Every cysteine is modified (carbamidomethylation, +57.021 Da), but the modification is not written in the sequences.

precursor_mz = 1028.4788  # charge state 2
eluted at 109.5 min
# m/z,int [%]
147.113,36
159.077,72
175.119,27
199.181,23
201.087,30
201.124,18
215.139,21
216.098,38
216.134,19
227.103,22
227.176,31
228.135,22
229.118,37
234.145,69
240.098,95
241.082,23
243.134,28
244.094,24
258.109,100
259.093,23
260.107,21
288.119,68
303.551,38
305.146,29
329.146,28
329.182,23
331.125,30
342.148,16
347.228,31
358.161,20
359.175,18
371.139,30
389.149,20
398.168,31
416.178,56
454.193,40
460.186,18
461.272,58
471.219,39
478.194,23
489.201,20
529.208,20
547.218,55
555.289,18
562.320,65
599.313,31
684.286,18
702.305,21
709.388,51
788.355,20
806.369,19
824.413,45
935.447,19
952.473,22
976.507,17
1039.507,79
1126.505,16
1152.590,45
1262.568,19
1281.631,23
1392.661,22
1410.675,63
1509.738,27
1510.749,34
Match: SAEQMVEELSQDFTNISK, probability 99%
Modified residues: none
Elemental formula: C86H138N22O34S
Calculated mass: 2054.9467 Da
Intensity explained: 79%
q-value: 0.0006
Organism: Staphylococcus aureus
Neutral mass: 2054.943 Da
Specificity: one end was not made by the enzyme
Order not fixed by the main ion series: S1-A2
Annotation:
ion	m/z
y1	147.113
y2	234.145
y3	347.228
y4	461.272
y5	562.320
y6	709.388
y7	824.413
y8	952.473
y9	1039.507
y10	1152.590
y11	1281.631
y12	1410.675
y13	1509.738
b2	159.077
b3	288.119
b4	416.178
b5	547.218
y2-18	216.134
y8-17	935.447
y12-18	1392.661
b4-18	398.168
b5-18	529.208
internal-AE	201.087
internal-LS	201.124
internal-EL-28	215.139
internal-SQ	216.098
internal-NI	228.135
internal-VE	229.118
internal-EQ-18	240.098
internal-EE-18	241.082
internal-EL	243.134
internal-QD	244.094
internal-EQ	258.109
internal-EE	259.093
internal-QM	260.107
internal-AEQ	329.146
internal-LSQ	329.182
internal-SQD	331.125
internal-VEE	358.161
internal-QMV	359.175
internal-EQM-18	371.139
internal-EQM	389.149
internal-AEQM	460.186
internal-SQDF	478.194
internal-MVEE	489.201
y13 iso1	1510.749

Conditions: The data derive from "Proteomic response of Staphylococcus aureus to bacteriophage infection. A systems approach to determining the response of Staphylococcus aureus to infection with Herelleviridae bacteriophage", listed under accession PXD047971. Sample from Staphylococcus aureus. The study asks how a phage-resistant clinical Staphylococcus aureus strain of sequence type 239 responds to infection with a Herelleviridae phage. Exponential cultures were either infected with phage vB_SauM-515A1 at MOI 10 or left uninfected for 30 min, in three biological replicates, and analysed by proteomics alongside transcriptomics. The sample: strain: SA191REV (sequence type 239); material: cells; medium: LB. Digestion of the proteins employed trypsin. Instrument for these spectra: Q Exactive HF.